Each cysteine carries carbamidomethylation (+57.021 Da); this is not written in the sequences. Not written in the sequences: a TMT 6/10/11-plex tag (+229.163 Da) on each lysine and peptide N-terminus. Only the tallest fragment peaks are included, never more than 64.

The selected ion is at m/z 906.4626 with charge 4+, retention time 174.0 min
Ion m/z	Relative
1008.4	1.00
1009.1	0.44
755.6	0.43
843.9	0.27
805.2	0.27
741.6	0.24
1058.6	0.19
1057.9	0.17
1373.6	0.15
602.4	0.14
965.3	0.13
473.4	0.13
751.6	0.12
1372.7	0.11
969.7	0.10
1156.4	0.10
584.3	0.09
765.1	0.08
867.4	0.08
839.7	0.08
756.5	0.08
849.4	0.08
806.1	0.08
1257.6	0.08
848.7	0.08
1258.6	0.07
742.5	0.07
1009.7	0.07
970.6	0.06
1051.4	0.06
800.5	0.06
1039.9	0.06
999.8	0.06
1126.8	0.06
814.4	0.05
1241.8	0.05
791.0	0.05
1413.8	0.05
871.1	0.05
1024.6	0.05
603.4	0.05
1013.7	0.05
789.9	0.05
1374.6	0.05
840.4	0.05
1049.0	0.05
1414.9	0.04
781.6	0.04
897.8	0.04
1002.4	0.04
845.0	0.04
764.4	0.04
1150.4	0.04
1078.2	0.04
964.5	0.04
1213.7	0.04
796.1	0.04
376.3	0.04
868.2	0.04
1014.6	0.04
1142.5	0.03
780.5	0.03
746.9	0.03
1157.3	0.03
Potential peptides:
* YCQVSFQDDHVSLESAFTVRPLPDEPK (0.99)
PTMs: only the fixed ones
Precursor error: +0.9 ppm
Intensity explained: 50%
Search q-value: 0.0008
From protein: Structural maintenance of chromosomes flexible hinge domain-containing protein 1 (SMCHD1, A6NHR9)
Position in protein: 1123-1149
Precursor neutral mass: 3621.821 Da
Order taken from the database: Y1-V4, S5-Q7, S12-E14, S15-R20, P21-L22, P23-D24
Peak labels: 376.3: y(1), 473.4: y(2), 584.3: y(3)-H2O, 602.4: y(3), 603.4: y(3) isotope, 755.6: b(10)^2, 780.5: b(4), 805.2: b(11)^2, 814.4: y(5), 843.9: y(13)^2, 849.4: b(5)-H2O, 867.4: b(5) or b(20)^3, 969.7: b(14)^2 or b(23)^3, 1008.4: y(16)^2, 1024.6: y(7), 1057.9: y(17)^2, 1142.5: b(7), 1257.6: b(8), 1258.6: b(8) isotope, 1372.7: b(9)

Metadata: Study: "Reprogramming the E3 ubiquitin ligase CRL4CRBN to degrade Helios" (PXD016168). The biological material was derived from Homo sapiens. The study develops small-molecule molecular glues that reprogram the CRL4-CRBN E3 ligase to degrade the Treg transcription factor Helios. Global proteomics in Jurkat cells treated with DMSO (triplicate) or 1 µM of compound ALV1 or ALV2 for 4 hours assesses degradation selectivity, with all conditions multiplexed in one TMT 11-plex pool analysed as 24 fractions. Sample details: run type: fraction series; strain: Jurkat; material: cells; health: T-cell acute lymphoblastic leukemia cell line; time: 4 hours; tmt channels: vehicle (DMSO) x3, ALV1 1 µM, ALV2 1 µM; fraction: 10. Digestion: trypsin. Run on Orbitrap Fusion Lumos, fragmented with CID. MS2 resolution: low (0.5 m/z tolerance).